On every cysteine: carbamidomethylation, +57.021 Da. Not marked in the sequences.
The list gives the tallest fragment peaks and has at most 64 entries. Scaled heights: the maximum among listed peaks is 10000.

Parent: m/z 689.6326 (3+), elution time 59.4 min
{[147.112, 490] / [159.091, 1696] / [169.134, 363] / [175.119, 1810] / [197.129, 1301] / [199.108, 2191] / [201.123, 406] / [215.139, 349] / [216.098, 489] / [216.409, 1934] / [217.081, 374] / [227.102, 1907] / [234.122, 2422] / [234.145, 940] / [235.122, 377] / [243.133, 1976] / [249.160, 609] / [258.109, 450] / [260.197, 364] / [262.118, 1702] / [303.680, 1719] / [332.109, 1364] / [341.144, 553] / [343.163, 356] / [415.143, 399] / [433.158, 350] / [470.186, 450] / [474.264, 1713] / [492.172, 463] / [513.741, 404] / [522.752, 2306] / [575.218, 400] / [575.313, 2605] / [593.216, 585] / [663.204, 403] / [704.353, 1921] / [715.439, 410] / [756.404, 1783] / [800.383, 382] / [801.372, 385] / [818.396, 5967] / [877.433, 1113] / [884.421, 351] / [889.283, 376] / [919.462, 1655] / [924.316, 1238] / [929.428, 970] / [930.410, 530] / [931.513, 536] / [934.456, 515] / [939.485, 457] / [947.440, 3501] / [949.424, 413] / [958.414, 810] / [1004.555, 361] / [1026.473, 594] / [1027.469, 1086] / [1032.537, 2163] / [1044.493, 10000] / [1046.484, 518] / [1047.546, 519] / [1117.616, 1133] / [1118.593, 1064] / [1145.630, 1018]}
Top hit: NFDDTTDDVPENETGLER (confident)
Bond coverage: 11 of 17; From protein: ATP-dependent DNA helicase (pcrA, A0AAX1K3J8); Residues: 516-533; Taxon: Streptococcus mutans; Measured neutral mass: 2065.876 Da; Order not fixed by the main ion series: N1-F2, T6-D8, G15-E17
Annotated peaks: 169.134 -> int. VP-CO | 175.119 -> y1 | 197.129 -> int. VP | 199.108 -> int. PE-CO | 215.139 -> int. LE-CO | 217.081 -> int. DT | 227.102 -> int. PE | 234.122 -> a2 | 243.133 -> int. LE | 262.118 -> b2 | 332.109 -> int. DDT | 341.144 -> int. PEN | 433.158 -> int. DDTT | 470.186 -> int. PENE | 474.264 -> y4 | 492.172 -> b4 | 513.741 -> y9-H2O²⁺ | 522.752 -> y9²⁺ | 575.313 -> y5 | 593.216 -> b5 | 704.353 -> y6 | 800.383 -> y7-H2O | 801.372 -> y7-NH3 | 818.396 -> y7 | 924.316 -> b8 | 929.428 -> y8-H2O | 930.410 -> y8-NH3 | 947.440 -> y8 | 1026.473 -> y9-H2O | 1027.469 -> y9-NH3 | 1044.493 -> y9

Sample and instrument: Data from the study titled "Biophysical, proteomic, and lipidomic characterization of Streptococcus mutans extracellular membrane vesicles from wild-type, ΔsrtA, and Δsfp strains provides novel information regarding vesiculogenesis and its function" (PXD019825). Sample source (organism): Streptococcus mutans serotype C. Sample details: material: cytoplasmic membrane; medium: Terleckyj defined medium; genotype: wild type. Digestion: trypsin. The data come from Q Exactive HF.